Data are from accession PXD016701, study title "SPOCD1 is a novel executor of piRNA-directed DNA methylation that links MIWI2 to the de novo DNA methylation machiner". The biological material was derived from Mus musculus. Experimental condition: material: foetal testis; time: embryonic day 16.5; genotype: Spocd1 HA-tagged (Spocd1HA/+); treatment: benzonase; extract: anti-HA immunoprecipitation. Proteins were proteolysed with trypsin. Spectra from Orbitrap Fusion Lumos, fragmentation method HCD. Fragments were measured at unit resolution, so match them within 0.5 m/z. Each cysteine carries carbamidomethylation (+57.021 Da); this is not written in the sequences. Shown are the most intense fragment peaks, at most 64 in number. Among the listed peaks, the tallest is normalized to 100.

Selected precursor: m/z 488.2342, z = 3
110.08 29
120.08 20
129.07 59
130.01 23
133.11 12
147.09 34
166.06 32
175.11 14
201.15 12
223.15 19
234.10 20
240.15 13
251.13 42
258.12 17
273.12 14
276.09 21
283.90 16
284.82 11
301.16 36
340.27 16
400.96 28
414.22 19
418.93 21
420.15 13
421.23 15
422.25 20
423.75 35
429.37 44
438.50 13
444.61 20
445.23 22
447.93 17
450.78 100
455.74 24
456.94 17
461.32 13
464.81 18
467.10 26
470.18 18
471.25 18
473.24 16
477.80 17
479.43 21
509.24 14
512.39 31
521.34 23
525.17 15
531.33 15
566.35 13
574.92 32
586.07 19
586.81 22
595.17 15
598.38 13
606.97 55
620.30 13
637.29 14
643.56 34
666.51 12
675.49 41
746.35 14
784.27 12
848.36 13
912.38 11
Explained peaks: {"y1": 147.09, "y3": 422.25, "y4": 509.24, "y5": 637.29, "y6": 784.27, "y7": 912.38, "y8^2+": 525.17, "y9^2+": 606.97, "y10^2+": 675.49, "y10^3+": 450.78, "b2": 251.13, "b3": 414.22, "b5^2+": 340.27, "b7^2+": 477.80, "b8^2+": 521.34, "y1-H2O": 129.07, "y2-NH3": 258.12, "b8-H2O^2+": 512.39, "a2": 223.15, "H immonium": 110.08, "F immonium": 120.08}
ID: IHYHQM(+15.99)QSFQK
Confidence in the match: almost certain, 99%
Could also be: -
Elemental formula: C65H95N19O18S
Intensity explained: 42%
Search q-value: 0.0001